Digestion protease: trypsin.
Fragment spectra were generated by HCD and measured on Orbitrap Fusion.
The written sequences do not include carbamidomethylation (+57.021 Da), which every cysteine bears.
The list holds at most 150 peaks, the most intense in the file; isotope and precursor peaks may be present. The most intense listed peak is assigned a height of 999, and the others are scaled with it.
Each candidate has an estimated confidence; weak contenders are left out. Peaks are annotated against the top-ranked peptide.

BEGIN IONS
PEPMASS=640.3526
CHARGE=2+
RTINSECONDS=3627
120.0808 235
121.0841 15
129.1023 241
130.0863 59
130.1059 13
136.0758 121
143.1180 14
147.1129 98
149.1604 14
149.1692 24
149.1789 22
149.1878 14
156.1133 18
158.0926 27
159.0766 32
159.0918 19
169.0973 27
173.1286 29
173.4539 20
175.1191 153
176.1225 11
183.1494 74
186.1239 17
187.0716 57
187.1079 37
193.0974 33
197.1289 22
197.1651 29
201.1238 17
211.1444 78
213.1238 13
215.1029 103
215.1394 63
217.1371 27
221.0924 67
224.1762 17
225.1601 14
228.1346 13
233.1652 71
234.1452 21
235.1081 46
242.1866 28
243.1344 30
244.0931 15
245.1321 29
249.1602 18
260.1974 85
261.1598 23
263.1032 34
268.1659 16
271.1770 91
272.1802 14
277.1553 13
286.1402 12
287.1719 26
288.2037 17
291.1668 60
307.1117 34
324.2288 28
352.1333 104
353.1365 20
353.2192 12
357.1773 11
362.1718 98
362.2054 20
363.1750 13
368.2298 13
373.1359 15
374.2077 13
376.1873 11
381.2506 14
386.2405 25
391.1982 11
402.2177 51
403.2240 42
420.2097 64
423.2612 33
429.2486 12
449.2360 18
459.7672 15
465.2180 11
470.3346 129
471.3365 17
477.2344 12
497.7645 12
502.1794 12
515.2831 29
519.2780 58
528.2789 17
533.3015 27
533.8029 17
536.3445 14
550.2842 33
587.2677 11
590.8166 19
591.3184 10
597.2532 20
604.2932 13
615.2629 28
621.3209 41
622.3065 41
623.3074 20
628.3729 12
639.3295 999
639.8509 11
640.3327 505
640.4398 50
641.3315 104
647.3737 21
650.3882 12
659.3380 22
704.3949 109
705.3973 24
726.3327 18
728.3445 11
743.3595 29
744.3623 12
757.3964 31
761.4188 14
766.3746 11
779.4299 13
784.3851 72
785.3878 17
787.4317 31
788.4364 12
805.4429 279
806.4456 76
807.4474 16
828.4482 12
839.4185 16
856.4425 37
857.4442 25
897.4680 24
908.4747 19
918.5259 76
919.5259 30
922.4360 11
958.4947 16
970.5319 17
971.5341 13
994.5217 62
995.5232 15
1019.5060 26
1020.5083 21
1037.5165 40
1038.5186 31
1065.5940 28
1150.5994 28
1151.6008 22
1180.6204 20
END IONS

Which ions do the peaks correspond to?
y1 +K = 147.1129 | y2 +S = 234.1452 | y3 +G = 291.1668 | y4 +E = 420.2097 | y5 +V = 519.2780 | y6 +K = 647.3737 | y7 +G = 704.3949 | y8 +T = 805.4429 | y9 +I = 918.5259 | y9++ = 459.7672 | y10 +F = 1065.5940 | y10++ = 533.3015 | y11 +D = 1180.6204 | y11++ = 590.8166 | b2 +VD = 215.1029 | b3 +F = 362.1718 | b7 = 761.4188 | y1-H2O = 129.1023 | y1-NH3 = 130.0863 | y8-H2O = 787.4317 | a2 = 187.1079 | internal-VEG = 286.1402 | internal-TGK = 287.1719 | internal-FIT = 362.2054 | internal-DFI = 376.1873 | internal-TGKV = 386.2405 | internal-DFIT = 477.2344 | immonium F = 120.0808 | immonium F M+1 = 121.0841 | y1-H2O M+1 = 130.1059 | b3 M+1 = 363.1750 | y10++ M+1 = 533.8029 | y11++ M+1 = 591.3184 | y7 M+1 = 705.3973 | y8-H2O M+1 = 788.4364 | y8 M+1 = 806.4456 | y8 M+2 = 807.4474 | y9 M+1 = 919.5259

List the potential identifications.
VDFITGKVEGSK
Confidence: 90%
Likely interfering peptide: KLEEENLYLK, charge 2, m/z 639.85; its peaks: b2 = 242.1866 | y2 = 260.1974 | y3 = 423.2612 | y4 = 536.3445 | y5 = 650.3882 | b6 = 743.3595 | y6 = 779.4299 | b7 = 856.4425 | y7 = 908.4747 | b8 = 1019.5060 | y8 = 1037.5165 | y9 = 1150.5994